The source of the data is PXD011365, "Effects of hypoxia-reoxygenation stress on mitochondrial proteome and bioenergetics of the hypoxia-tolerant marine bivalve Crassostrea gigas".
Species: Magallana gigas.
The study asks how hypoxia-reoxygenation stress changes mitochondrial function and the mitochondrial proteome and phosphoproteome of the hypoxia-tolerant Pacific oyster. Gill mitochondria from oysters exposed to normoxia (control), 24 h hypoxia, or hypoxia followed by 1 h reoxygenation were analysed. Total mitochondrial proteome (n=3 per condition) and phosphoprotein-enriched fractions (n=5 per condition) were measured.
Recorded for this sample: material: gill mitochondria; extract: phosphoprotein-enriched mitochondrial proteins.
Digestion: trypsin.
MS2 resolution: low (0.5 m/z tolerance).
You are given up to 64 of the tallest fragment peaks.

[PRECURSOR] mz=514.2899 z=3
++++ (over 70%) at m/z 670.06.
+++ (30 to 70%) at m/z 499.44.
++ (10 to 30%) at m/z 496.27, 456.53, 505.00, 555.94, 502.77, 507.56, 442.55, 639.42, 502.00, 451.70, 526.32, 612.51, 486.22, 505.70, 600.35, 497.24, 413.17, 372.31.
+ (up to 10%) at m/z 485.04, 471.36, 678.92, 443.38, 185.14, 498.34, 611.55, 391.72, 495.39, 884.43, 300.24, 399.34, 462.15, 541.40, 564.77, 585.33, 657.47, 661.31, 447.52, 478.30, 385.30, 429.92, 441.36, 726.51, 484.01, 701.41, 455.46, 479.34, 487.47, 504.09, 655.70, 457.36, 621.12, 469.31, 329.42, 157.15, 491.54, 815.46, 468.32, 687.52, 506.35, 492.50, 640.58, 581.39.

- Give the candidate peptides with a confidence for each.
  ALDLIISNTDLPQK, 0.99

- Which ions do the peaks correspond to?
  157.15 = a2, 185.14 = b2, 300.24 = b3, 372.31 = y3, 413.17 = b4, 451.70 = y8^2, 468.32 = y4-NH3, 471.36 = b9^2, 499.44 = y9-H2O^2, 526.32 = b5, 555.94 = y10-H2O^2, 585.33 = b11^2, 600.35 = y5, 612.51 = y11-H2O^2, 639.42 = b6, 640.58 = b6 M+1, 670.06 = y12-H2O^2, 678.92 = y12^2, 701.41 = y6, 815.46 = y7, 884.43 = y8-H2O

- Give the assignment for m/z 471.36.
  m/z 471.36: b9^2, the first 9 residues (ALDLIISNT), charge 2+.

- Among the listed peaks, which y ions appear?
  y3, y5, y6, y7, y8 and y12.